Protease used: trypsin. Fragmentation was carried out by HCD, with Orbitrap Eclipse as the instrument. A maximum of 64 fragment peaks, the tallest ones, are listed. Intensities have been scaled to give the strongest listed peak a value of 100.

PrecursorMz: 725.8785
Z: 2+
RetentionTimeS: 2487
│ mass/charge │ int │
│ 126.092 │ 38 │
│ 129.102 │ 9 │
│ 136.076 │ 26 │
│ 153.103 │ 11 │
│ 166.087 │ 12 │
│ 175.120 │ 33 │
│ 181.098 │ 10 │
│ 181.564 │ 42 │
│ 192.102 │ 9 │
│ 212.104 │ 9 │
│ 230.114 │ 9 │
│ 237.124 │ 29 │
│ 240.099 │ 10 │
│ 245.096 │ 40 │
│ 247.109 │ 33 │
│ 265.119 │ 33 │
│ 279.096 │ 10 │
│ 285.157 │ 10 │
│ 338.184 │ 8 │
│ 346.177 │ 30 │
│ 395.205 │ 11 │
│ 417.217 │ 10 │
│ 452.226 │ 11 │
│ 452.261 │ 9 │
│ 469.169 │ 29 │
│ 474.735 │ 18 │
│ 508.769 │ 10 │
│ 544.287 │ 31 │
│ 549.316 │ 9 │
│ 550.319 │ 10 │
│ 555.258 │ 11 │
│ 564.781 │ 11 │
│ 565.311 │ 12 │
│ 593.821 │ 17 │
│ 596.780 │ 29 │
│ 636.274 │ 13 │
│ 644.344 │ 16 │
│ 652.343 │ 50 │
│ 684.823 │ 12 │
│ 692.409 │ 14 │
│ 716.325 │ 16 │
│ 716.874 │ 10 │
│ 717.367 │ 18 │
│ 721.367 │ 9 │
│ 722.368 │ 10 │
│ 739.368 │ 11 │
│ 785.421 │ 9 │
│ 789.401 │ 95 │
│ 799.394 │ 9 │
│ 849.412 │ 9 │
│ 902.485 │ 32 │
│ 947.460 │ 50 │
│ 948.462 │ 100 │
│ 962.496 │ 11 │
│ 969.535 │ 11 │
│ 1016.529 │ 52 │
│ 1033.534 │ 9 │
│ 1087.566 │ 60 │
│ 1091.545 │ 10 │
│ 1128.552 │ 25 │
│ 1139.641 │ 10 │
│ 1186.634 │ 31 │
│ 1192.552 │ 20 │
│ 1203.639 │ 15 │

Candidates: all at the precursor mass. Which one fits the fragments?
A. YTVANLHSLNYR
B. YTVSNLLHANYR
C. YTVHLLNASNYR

A; YTVANLHSLNYR.

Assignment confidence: 0.99
Peak labels: 175.12: y1 +R; 338.18: y2 +Y; 452.23: y3 +N; 565.31: y4 +L; 652.34: y5 +S; 789.40: y6 +H; 395.21: y6^2; 902.49: y7 +L; 1016.53: y8 +N; 508.77: y8^2; 1087.57: y9 +A; 544.29: y9^2; 1186.63: y10 +V; 593.82: y10^2; 644.34: y11^2 +T; 265.12: b2 +YT; 247.11: b2-H2O; 346.18: b3-H2O; 417.22: b4-H2O; 237.12: a2; 716.87: prec-H2O^2; 717.37: prec-NH3^2; 285.16: int. VAN; 136.08: Y immonium